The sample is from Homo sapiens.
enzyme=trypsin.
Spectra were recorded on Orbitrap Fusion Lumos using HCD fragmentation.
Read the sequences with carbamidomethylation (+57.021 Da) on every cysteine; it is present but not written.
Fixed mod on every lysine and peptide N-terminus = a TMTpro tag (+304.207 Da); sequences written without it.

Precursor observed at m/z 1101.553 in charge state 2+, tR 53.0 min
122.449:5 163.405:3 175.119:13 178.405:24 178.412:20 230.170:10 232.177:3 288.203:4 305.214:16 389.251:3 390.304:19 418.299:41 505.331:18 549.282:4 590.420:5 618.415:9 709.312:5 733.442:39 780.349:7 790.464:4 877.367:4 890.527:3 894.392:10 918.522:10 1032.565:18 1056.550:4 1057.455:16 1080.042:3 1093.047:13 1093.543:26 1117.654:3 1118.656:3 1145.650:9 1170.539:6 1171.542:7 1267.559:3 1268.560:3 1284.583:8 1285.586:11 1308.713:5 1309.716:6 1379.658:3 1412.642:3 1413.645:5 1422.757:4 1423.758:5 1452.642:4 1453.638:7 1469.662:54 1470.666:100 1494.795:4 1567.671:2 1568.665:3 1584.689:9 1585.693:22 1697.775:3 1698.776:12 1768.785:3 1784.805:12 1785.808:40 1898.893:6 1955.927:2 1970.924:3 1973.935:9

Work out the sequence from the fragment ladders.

The precursor sits at m/z 1101.553 with charge 2+, so the neutral mass is 2201.091 Da.

y series | from C-terminus | start H2O + H+ (19.018):
y1 175.119: +156.101 = R
y2 288.203: +113.084 = L/I
y3 389.251: +101.048 = T
y4 549.282: +160.031 = C(+57.02)
y5 709.312: +160.030 = C(+57.02)
y6 780.349: +71.037 = A
y7 894.392: +114.043 = N
y8 1057.455: +163.063 = Y
y9 1170.539: +113.084 = L/I
y10 1284.583: +114.044 = N
y11 1412.642: +128.059 = Q
y12 1469.662: +57.020 = G
y13 1584.689: +115.027 = D
y14 1697.775: +113.086 = L/I
y15 1784.805: +87.030 = S
Remainder from the last y ion to MH+: 417.29 = L/I with the terminal +304.21

b series, read from the N-terminus, starting from a proton (1.007):
b1 418.299: +417.292 = L/I with the terminal +304.21
b2 505.331: +87.032 = S
b3 618.415: +113.084 = L/I
b4 733.442: +115.027 = D
b5 790.464: +57.022 = G
b6 918.522: +128.058 = Q
b7 1032.565: +114.043 = N
b8 1145.650: +113.085 = L/I
b9 1308.713: +163.063 = Y
b10 1422.757: +114.044 = N

LSLDGQNIYNACCTLR matches; calculated mass 2201.089 Da. The masses do not tell L from I, so that choice is not read from the ladders.

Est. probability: 0.99
Fragment assignments: 175.119 y1, 288.203 y2, 389.251 y3, 549.282 y4, 709.312 y5, 780.349 y6, 894.392 y7, 1057.455 y8, 1170.539 y9, 1284.583 y10, 1412.642 y11, 1469.662 y12, 1584.689 y13, 1697.775 y14, 1784.805 y15, 418.299 b1, 505.331 b2, 618.415 b3, 733.442 b4, 790.464 b5, 918.522 b6, 1032.565 b7, 1145.650 b8, 1308.713 b9, 1422.757 b10, 877.367 y7-NH3, 1267.559 y10-NH3, 1452.642 y12-NH3, 1567.671 y13-NH3, 390.304 a1, 590.420 a3, 890.527 a6, 1117.654 a8, 1093.047 p-NH3 2+, 305.214 tag ion, 1093.543 p-NH3 2+ iso1, 1118.656 a8 iso1, 1171.542 y9 iso1, 1268.560 y10-NH3 iso1, 1285.586 y10 iso1, 1309.716 b9 iso1, 1413.645 y11 iso1, 1423.758 b10 iso1, 1453.638 y12-NH3 iso1, 1568.665 y13-NH3 iso1